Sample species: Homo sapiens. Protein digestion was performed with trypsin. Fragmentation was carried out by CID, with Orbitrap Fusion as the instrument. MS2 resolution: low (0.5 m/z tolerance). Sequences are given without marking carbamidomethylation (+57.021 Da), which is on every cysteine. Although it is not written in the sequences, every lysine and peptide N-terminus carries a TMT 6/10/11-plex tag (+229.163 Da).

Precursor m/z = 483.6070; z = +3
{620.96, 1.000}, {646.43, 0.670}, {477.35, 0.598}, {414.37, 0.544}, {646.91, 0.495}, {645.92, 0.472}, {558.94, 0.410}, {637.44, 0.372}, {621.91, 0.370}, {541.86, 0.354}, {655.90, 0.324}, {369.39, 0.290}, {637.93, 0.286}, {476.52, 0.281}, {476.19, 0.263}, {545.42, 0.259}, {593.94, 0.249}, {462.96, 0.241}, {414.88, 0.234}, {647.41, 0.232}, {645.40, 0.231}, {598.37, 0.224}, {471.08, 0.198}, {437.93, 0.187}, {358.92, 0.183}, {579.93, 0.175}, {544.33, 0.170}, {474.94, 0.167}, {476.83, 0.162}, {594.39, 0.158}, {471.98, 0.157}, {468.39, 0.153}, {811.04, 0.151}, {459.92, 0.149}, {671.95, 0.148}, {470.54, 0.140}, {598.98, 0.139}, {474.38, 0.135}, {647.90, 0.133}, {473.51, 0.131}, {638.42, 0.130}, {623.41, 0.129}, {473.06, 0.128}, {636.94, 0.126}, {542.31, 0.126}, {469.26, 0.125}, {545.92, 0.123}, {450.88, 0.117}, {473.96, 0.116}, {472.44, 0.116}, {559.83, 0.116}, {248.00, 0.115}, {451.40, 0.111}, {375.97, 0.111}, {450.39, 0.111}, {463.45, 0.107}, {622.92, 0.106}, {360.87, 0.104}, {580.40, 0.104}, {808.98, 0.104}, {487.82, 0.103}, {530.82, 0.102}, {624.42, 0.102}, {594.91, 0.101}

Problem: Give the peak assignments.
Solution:
- 620.96: y5
- 477.35: parent-H2O^3
- 414.37: b5^2
- 558.94: b3
- 637.44: b9^2
- 621.91: y5 isotope
- 462.96: b6^2
- 358.92: b1
- 594.39: b8^2
- 459.92: a2
- 559.83: b3 isotope
- 360.87: y3

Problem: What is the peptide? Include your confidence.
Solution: EEAIRPYVSR
Estimated confidence: confident, 98%

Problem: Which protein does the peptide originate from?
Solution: Collagen alpha-4(IV) chain (COL4A4, P53420), residues 1556 to 1565.

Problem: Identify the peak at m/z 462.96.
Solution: Peak m/z 462.96 -> b6^2: the first 6 residues (EEAIRP), charge 2+.

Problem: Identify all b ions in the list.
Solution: b1, b3, b5, b6, b8 and b9.

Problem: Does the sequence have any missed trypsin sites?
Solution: Missed cleavages: none.